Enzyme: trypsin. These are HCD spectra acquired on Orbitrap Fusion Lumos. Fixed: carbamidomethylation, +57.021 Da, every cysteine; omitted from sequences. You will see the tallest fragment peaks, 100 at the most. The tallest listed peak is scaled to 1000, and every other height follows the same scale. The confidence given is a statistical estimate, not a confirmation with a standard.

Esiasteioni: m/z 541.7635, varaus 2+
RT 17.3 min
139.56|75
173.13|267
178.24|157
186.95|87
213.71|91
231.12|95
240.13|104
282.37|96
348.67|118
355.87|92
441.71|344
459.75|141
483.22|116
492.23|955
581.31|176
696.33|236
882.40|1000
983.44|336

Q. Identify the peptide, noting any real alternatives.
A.
- VTGEN(+0.98)DKYR (0.95)

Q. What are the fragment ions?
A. a2 at 173.13, b3-H2O at 240.13, y5²⁺ at 348.67, y7²⁺ at 441.71, y8-H2O²⁺ at 483.22, y8²⁺ at 492.23, y4 at 581.31, y5 at 696.33, y7 at 882.40, y8 at 983.44

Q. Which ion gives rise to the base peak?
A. The peak at m/z 882.40 comes from y7, that is, the last 7 residues (GENDKYR), charge 1+.